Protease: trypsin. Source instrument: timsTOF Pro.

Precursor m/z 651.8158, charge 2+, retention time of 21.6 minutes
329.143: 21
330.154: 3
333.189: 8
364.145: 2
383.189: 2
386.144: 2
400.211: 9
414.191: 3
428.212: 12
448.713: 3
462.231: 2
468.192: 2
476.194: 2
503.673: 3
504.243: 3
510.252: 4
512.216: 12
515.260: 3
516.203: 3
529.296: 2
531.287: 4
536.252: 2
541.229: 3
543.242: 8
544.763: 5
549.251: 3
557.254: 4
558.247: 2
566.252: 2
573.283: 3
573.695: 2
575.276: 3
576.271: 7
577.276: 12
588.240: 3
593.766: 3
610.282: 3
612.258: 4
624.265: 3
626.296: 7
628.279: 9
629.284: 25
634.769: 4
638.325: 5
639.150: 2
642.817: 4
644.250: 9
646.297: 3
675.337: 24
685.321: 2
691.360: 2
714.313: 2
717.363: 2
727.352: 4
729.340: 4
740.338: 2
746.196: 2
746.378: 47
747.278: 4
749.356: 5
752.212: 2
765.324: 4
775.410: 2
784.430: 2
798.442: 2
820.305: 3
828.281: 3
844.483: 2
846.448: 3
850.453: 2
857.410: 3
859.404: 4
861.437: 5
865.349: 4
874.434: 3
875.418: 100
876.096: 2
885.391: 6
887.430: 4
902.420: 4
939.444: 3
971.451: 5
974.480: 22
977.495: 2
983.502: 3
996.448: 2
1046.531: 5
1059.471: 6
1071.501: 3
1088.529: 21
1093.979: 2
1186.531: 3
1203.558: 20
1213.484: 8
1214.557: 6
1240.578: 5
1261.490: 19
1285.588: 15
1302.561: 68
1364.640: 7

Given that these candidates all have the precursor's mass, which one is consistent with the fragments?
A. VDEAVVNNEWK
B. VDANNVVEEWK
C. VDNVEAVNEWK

Pick C, VDNVEAVNEWK. Match counts for b and y ions: 7 for A, 5 for B and 14 for C.

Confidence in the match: 0.99
Assigned peaks: 329.143 = b3, 333.189 = y2, 428.212 = b4, 462.231 = y3, 536.252 = y9-NH3++, 544.763 = y9++, 557.254 = b5, 576.271 = y4, 593.766 = y10-NH3++, 610.282 = b6-H2O, 628.279 = b6, 642.817 = parent-H2O++, 675.337 = y5, 727.352 = b7, 729.340 = y6-NH3, 746.378 = y6, 857.410 = y7-H2O, 875.418 = y7, 974.480 = y8, 1071.501 = y9-NH3, 1088.529 = y9, 1186.531 = y10-NH3, 1203.558 = y10